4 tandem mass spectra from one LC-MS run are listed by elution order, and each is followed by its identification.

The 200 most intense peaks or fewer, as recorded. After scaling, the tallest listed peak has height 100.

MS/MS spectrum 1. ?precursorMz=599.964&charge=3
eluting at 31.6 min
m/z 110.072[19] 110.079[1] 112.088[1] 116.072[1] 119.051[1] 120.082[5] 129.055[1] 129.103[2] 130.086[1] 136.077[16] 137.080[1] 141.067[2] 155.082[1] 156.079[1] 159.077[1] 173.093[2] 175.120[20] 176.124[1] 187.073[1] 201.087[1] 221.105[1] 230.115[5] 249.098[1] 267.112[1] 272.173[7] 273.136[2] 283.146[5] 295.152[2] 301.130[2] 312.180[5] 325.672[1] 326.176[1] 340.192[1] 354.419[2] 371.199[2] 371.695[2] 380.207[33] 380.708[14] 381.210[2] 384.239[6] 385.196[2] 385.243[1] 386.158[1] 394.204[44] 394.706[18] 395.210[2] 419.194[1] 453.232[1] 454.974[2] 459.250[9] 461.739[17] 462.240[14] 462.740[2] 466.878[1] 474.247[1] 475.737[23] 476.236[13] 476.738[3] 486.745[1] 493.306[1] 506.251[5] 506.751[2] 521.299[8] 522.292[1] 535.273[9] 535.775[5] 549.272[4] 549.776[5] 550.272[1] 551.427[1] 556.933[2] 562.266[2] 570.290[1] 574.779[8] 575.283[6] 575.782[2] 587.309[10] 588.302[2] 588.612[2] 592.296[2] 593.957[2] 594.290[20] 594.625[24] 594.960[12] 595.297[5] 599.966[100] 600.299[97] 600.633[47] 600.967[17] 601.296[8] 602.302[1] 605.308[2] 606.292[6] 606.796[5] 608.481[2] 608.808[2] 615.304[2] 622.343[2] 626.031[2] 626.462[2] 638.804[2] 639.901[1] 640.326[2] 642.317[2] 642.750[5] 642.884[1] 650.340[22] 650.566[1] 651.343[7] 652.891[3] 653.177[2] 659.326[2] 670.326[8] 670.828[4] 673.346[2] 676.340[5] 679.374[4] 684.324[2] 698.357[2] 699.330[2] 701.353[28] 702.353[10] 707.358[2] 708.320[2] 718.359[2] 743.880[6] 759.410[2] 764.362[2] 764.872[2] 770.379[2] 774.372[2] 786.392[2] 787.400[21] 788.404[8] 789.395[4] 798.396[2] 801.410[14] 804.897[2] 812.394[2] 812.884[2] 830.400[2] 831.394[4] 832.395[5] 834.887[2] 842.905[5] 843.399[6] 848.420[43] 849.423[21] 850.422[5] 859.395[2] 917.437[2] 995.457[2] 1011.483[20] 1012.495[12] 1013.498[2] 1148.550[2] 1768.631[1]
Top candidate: INRHEHYFNQFHR
Est. probability: 0.99
Chemical formula: C81H112N28O20
Theoretical neutral mass: 1796.8608 Da
Protein: Calreticulin-3 (CALR3, Q96L12)
Precursor neutral mass: 1796.870 Da
Explained peaks: [(110.072, "immonium H"), (112.088, "immonium R-NH3"), (120.082, "immonium F"), (136.077, "immonium Y"), (137.080, "immonium Y 13C"), (175.120, "y1"), (176.124, "y1 13C"), (249.098, "internal-HE-H2O"), (267.112, "internal-HE"), (273.136, "internal-HY-CO"), (295.152, "y2-NH3"), (301.130, "internal-HY"), (312.180, "y2"), (325.672, "b5 2+"), (326.176, "b5 2+ 13C"), (384.239, "b3"), (385.196, "b6-H2O 2+"), (385.243, "b3 13C"), (394.204, "b6 2+"), (394.706, "b6 2+ 13C"), (395.210, "b6 2+ 13C2"), (459.250, "y3"), (475.737, "b7 2+"), (476.236, "b7 2+ 13C"), (476.738, "b7 2+ 13C2"), (493.306, "a4"), (506.251, "y7 2+"), (506.751, "y7 2+ 13C"), (521.299, "b4"), (549.272, "b8 2+"), (549.776, "b8 2+ 13C"), (562.266, "y12 3+"), (570.290, "y4-NH3"), (574.779, "y8 2+"), (575.283, "y8 2+ 13C"), (575.782, "y8 2+ 13C2"), (587.309, "y4"), (593.957, "parent-H2O 3+"), (594.290, "parent-NH3 3+"), (594.625, "parent-NH3 3+ 13C"), (594.960, "parent-NH3 3+ 13C2"), (595.297, "parent-NH3 3+ 13C3"), (599.966, "parent 3+"), (600.299, "parent 3+ 13C"), (600.633, "parent 3+ 13C2"), (600.967, "parent 3+ 13C3"), (606.292, "b9 2+"), (606.796, "b9 2+ 13C"), (622.343, "a5"), (650.340, "b5"), (651.343, "b5 13C"), (670.326, "b10 2+"), (670.828, "b10 2+ 13C"), (684.324, "y5-NH3"), (701.353, "y5"), (702.353, "y5 13C"), (759.410, "a6"), (770.379, "b6-NH3"), (787.400, "b6"), (788.404, "b6 13C"), (812.394, "b12 2+"), (831.394, "y6-NH3"), (842.905, "y12 2+"), (843.399, "y12 2+ 13C"), (848.420, "y6"), (849.423, "y6 13C"), (850.422, "y6 13C2"), (1011.483, "y7"), (1012.495, "y7 13C"), (1013.498, "y7 13C2"), (1148.550, "y8")]

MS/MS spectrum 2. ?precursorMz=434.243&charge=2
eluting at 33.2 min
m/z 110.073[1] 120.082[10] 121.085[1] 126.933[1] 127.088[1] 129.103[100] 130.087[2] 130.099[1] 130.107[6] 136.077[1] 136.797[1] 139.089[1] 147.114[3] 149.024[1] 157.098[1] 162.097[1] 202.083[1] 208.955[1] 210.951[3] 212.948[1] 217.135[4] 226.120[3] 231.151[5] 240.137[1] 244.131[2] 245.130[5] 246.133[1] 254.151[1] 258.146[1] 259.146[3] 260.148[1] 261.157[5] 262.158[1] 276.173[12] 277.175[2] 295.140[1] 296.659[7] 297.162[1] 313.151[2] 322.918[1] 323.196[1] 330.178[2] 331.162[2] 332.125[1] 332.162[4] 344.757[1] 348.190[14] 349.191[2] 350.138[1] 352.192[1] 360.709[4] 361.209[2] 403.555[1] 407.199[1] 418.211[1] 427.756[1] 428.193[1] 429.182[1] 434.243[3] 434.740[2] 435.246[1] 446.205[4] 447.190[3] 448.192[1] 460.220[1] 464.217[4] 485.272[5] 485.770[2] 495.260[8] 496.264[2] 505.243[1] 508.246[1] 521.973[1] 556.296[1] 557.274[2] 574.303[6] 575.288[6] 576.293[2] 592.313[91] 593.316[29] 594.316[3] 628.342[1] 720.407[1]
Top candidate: FKPFSNK
Est. probability: 0.99
Chemical formula: C42H62N10O10
Theoretical neutral mass: 866.4650 Da
Protein: Calreticulin-3 (CALR3, Q96L12)
Precursor neutral mass: 866.471 Da
Explained peaks: [(120.082, "immonium F"), (121.085, "immonium F 13C"), (129.103, "y1-H2O"), (130.087, "y1-NH3"), (130.107, "y1-H2O 13C"), (147.114, "y1"), (202.083, "internal-SN"), (217.135, "internal-PF-CO"), (244.131, "y2-NH3"), (245.130, "internal-PF"), (246.133, "internal-PF 13C"), (259.146, "b2-NH3"), (260.148, "b2-NH3 13C"), (261.157, "y2"), (262.158, "y2 13C"), (276.173, "b2"), (277.175, "b2 13C"), (296.659, "y5 2+"), (297.162, "y5 2+ 13C"), (330.178, "y3-H2O"), (331.162, "y3-NH3"), (332.162, "internal-PFS"), (348.190, "y3"), (349.191, "y3 13C"), (352.192, "y6-NH3 2+"), (360.709, "y6 2+"), (361.209, "y6 2+ 13C"), (434.243, "parent 2+"), (446.205, "internal-PFSN"), (495.260, "y4"), (496.264, "y4 13C"), (574.303, "y5-H2O"), (575.288, "y5-NH3"), (576.293, "y5-NH3 13C"), (592.313, "y5"), (593.316, "y5 13C"), (594.316, "y5 13C2"), (720.407, "y6")]

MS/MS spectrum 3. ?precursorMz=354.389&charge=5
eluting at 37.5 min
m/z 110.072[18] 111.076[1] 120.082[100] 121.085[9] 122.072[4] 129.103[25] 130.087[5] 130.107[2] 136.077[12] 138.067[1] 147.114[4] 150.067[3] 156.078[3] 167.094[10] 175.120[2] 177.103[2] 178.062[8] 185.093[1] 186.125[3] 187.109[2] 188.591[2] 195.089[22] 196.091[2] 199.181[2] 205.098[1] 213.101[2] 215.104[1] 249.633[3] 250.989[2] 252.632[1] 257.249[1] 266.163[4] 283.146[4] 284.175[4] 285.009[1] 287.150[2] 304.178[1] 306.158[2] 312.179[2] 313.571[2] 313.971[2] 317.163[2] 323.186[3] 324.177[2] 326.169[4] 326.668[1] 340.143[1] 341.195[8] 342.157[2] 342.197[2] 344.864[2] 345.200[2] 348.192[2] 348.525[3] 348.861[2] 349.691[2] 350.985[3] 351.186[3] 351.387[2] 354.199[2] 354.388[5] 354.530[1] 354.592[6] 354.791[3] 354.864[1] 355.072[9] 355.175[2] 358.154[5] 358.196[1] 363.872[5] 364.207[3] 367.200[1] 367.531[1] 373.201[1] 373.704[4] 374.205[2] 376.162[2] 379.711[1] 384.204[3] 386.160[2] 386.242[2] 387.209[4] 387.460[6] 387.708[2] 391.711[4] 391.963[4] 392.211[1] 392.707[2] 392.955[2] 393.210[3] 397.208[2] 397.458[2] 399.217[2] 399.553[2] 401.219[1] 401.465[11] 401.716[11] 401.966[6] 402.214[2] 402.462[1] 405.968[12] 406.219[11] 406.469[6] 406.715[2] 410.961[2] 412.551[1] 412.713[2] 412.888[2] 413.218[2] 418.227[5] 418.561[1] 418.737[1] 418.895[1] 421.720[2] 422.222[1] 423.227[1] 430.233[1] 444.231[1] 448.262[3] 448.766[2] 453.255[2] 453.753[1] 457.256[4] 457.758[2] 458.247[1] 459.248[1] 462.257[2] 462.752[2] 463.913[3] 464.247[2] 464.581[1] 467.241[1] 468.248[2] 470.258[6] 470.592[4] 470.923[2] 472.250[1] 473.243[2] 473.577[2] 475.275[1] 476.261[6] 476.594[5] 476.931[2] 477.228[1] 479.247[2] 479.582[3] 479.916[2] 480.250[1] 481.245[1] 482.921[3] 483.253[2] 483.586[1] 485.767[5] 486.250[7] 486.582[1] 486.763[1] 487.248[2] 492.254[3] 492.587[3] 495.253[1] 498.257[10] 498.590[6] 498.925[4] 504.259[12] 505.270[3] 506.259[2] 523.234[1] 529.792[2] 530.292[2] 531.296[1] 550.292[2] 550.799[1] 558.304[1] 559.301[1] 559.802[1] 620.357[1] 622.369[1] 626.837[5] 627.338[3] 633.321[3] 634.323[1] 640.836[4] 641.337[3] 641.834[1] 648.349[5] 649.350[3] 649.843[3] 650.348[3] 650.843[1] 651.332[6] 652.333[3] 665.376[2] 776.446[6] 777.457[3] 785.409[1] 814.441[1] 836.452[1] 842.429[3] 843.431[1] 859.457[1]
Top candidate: FGHFRLSSGKFYGHK
Est. probability: 0.90
Chemical formula: C84H118N24O19
Theoretical neutral mass: 1766.9005 Da
Protein: Calreticulin-3 (CALR3, Q96L12)
Precursor neutral mass: 1766.909 Da
Explained peaks: [(110.072, "immonium H"), (111.076, "immonium H 13C"), (120.082, "immonium F"), (121.085, "immonium F 13C"), (129.103, "y1-H2O"), (130.087, "y1-NH3"), (130.107, "y1-H2O 13C"), (136.077, "immonium Y"), (147.114, "y1"), (177.103, "a2"), (205.098, "b2"), (252.632, "y4 2+"), (266.163, "y2-H2O"), (284.175, "y2"), (313.571, "y13 5+"), (323.186, "y3-H2O"), (326.169, "y5 2+"), (326.668, "y5 2+ 13C"), (341.195, "y3"), (342.157, "b3"), (342.197, "y3 13C"), (350.985, "parent-NH3 5+"), (351.186, "parent-NH3 5+ 13C"), (351.387, "parent-NH3 5+ 13C2"), (354.388, "parent 5+"), (354.592, "parent 5+ 13C"), (354.791, "parent 5+ 13C2"), (358.154, "internal-YGH"), (373.201, "b10 3+"), (379.711, "b6 2+"), (476.261, "y12 3+"), (476.594, "y12 3+ 13C"), (476.931, "y12 3+ 13C2"), (486.250, "b9-H2O 2+"), (495.253, "b9 2+"), (498.257, "internal-GHFR"), (504.259, "y4"), (550.292, "b10-H2O 2+"), (550.799, "b10-H2O 2+ 13C"), (559.301, "b10 2+"), (559.802, "b10 2+ 13C"), (651.332, "y5"), (652.333, "y5 13C"), (836.452, "y7")]

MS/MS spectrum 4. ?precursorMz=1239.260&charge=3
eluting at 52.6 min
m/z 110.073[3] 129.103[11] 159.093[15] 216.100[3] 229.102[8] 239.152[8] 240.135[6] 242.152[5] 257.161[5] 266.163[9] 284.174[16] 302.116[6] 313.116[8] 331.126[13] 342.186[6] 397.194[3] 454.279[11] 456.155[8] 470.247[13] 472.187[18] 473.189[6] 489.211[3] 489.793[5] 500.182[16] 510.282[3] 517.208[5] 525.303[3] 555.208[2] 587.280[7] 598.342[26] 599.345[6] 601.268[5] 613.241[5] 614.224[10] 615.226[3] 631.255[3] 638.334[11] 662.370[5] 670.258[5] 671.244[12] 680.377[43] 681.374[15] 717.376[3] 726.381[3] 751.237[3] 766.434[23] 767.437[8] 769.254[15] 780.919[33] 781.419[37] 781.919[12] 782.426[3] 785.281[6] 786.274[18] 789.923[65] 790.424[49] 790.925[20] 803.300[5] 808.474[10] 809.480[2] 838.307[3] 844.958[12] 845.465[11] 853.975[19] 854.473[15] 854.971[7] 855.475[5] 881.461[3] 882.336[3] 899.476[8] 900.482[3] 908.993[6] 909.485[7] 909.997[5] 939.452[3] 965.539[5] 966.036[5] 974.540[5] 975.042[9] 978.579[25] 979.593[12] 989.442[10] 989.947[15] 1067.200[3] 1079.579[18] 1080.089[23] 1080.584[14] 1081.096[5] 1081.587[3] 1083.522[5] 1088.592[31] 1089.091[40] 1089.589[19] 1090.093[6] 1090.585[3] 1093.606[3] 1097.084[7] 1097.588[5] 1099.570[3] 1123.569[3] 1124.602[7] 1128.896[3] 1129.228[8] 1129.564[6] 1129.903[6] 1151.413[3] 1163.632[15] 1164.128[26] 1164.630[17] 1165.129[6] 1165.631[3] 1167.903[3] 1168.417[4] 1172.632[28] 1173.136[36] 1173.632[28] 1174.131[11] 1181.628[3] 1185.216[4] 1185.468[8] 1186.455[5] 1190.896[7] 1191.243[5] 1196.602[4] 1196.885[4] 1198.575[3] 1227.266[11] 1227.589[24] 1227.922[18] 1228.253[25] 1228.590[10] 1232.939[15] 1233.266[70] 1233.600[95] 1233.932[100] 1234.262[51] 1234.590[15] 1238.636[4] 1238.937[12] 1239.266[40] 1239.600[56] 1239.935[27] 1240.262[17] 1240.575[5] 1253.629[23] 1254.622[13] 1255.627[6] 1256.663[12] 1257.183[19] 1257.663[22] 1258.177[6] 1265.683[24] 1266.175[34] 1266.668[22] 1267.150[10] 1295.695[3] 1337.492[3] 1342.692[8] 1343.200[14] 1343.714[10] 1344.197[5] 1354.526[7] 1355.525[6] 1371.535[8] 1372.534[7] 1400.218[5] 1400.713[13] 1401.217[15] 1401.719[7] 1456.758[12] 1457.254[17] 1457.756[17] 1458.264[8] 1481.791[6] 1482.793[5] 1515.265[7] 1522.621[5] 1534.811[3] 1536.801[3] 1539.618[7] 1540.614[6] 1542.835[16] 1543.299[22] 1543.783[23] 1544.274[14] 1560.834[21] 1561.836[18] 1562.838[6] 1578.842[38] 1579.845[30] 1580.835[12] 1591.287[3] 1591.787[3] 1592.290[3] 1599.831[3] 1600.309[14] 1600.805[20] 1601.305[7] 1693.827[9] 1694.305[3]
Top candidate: (pyro)-QSDWNGDLDGDWPAPMLQKPPYQDGLKPEGIHK
Est. probability: 0.99
Chemical formula: C167H243N43O52S
Theoretical neutral mass: 3714.7413 Da
Protein: Calreticulin-3 (CALR3, Q96L12)
Precursor neutral mass: 3714.758 Da
Explained peaks: [(110.073, "immonium H"), (129.103, "y1-H2O"), (159.093, "immonium W"), (229.102, "internal-PM"), (242.152, "internal-LQ"), (257.161, "internal-QK"), (266.163, "y2-H2O"), (284.174, "y2"), (302.116, "internal-DW"), (342.186, "internal-PML"), (397.194, "internal-PAPM"), (454.279, "y4"), (470.247, "internal-PMLQ"), (472.187, "a4"), (473.189, "a4 13C"), (489.793, "y9 2+"), (500.182, "b4"), (510.282, "internal-PAPML"), (598.342, "internal-PMLQK"), (599.345, "internal-PMLQK 13C"), (601.268, "internal-PPYQD"), (614.224, "b5"), (615.226, "b5 13C"), (638.334, "internal-PAPMLQ"), (662.370, "y6-H2O"), (671.244, "b6"), (680.377, "y6"), (681.374, "y6 13C"), (769.254, "b7-NH3"), (780.919, "y14-H2O 2+"), (781.419, "y14-NH3 2+"), (781.919, "y14-NH3 2+ 13C"), (782.426, "y14-NH3 2+ 13C2"), (786.274, "b7"), (789.923, "y14 2+"), (790.424, "y14 2+ 13C"), (790.925, "y14 2+ 13C2"), (808.474, "y7"), (809.480, "y7 13C"), (844.958, "y15-H2O 2+"), (845.465, "y15-H2O 2+ 13C"), (853.975, "y15 2+"), (854.473, "y15 2+ 13C"), (854.971, "y15 2+ 13C2"), (855.475, "y15 2+ 13C3"), (882.336, "b8-NH3"), (908.993, "y16-H2O 2+"), (965.539, "y17-H2O 2+"), (966.036, "y17-H2O 2+ 13C"), (974.540, "y17 2+"), (975.042, "y17 2+ 13C"), (978.579, "y9"), (1079.579, "y19-H2O 2+"), (1080.089, "y19-H2O 2+ 13C"), (1080.584, "y19-H2O 2+ 13C2"), (1088.592, "y19 2+"), (1089.091, "y19 2+ 13C"), (1089.589, "y19 2+ 13C2"), (1090.093, "y19 2+ 13C3"), (1093.606, "y10"), (1163.632, "y21-H2O 2+"), (1164.128, "y21-NH3 2+"), (1164.630, "y21-NH3 2+ 13C"), (1165.129, "y21-NH3 2+ 13C2"), (1165.631, "y21-NH3 2+ 13C3"), (1172.632, "y21 2+"), (1173.136, "y21 2+ 13C"), (1173.632, "y21 2+ 13C2"), (1174.131, "y21 2+ 13C3"), (1233.266, "parent-H2O 3+"), (1233.600, "parent-H2O 3+ 13C"), (1233.932, "parent-H2O 3+ 13C2"), (1234.262, "parent-H2O 3+ 13C3"), (1239.266, "parent 3+"), (1239.600, "parent 3+ 13C"), (1239.935, "parent 3+ 13C2"), (1240.262, "parent 3+ 13C3"), (1256.663, "y22-H2O 2+"), (1265.683, "y22 2+"), (1266.175, "y22 2+ 13C"), (1266.668, "y22 2+ 13C2"), (1342.692, "y24-H2O 2+"), (1343.200, "y24-H2O 2+ 13C"), (1400.218, "y25-H2O 2+"), (1400.713, "y25-NH3 2+"), (1401.217, "y25-NH3 2+ 13C"), (1401.719, "y25-NH3 2+ 13C2"), (1456.758, "y26-H2O 2+"), (1457.254, "y26-H2O 2+ 13C"), (1457.756, "y26-H2O 2+ 13C2"), (1458.264, "y26-H2O 2+ 13C3"), (1481.791, "y13"), (1482.793, "y13 13C"), (1560.834, "y14-H2O"), (1561.836, "y14-H2O 13C"), (1562.838, "y14-H2O 13C2"), (1578.842, "y14"), (1579.845, "y14 13C"), (1580.835, "y14 13C2"), (1600.309, "y29-NH3 2+"), (1600.805, "y29-NH3 2+ 13C"), (1601.305, "y29-NH3 2+ 13C2")]

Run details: Sample: Homo sapiens. The peptides result from digestion with trypsin. Fragmentation method: HCD.